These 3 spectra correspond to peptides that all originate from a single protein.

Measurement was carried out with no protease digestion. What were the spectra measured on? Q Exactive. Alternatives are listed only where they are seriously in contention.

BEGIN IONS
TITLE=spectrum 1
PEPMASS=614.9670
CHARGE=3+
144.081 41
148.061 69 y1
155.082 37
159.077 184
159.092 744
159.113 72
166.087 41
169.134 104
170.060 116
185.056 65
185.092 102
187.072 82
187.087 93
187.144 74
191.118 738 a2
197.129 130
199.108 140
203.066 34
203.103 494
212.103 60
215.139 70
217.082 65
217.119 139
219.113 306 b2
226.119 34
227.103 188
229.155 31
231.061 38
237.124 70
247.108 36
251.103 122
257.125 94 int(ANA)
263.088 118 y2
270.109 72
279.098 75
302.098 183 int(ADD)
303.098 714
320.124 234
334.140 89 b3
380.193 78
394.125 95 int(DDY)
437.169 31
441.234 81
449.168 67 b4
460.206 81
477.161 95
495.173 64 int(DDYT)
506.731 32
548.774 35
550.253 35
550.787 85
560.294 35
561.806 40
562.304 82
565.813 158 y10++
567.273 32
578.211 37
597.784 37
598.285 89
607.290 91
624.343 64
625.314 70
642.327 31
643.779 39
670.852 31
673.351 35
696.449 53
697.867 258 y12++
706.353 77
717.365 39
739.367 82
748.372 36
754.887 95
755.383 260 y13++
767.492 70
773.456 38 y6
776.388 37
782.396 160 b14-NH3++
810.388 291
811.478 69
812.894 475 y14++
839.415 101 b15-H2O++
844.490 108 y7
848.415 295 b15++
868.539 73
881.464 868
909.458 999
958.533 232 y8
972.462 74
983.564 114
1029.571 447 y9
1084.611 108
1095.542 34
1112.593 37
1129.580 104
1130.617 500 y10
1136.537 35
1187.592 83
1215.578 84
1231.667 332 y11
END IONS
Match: FADDYTTANARKLIDE (firm, 99%)

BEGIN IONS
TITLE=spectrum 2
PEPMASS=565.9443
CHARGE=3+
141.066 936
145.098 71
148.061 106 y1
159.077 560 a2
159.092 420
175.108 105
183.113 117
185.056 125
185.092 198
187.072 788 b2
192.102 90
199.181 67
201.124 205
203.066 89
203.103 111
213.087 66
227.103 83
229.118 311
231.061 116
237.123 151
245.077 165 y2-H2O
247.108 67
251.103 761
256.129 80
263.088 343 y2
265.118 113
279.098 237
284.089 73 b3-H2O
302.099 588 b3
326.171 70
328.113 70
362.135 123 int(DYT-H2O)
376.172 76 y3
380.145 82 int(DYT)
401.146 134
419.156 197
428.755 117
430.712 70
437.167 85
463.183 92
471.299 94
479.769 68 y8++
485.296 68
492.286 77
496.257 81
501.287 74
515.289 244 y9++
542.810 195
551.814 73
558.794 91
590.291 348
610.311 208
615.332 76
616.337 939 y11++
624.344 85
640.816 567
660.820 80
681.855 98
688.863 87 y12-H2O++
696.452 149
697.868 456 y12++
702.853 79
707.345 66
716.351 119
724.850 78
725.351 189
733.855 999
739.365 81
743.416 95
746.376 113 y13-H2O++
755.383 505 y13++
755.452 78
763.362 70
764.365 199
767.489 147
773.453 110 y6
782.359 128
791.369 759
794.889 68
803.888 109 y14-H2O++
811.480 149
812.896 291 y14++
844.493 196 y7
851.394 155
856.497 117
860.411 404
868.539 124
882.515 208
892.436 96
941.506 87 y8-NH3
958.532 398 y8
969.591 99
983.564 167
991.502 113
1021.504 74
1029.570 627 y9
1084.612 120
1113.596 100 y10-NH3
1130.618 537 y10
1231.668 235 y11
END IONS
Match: ADDYTTANARKLIDE (firm, 99%)

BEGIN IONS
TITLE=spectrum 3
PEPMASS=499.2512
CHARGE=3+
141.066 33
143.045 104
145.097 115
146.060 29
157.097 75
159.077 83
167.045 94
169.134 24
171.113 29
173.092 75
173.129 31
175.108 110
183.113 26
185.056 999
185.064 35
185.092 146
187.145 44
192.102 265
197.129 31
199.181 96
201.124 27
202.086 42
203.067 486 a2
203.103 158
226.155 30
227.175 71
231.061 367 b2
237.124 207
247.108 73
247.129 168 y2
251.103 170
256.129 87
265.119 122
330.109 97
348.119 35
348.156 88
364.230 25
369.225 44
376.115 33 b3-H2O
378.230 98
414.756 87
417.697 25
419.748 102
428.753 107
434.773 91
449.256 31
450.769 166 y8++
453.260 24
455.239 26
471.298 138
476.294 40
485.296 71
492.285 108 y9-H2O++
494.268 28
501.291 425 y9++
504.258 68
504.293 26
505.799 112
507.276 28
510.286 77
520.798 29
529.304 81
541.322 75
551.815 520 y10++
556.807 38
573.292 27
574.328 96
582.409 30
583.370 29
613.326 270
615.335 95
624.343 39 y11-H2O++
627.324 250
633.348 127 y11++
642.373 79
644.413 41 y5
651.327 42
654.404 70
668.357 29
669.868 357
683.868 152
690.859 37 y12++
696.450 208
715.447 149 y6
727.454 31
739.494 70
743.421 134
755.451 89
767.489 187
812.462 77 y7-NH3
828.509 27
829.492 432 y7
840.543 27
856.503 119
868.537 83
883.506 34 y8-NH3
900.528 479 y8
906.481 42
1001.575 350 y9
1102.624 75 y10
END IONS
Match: DDYTTANARKLID (firm, 99%)

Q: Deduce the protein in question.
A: Protein XRP2 (Rp2, Q9EPK2, Mus musculus).

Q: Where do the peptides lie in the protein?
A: FADDYTTANARKLIDE (238-253), ADDYTTANARKLIDE (239-253), DDYTTANARKLID (240-252).

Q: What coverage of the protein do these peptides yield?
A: In residues: 16 of 347, or 5%.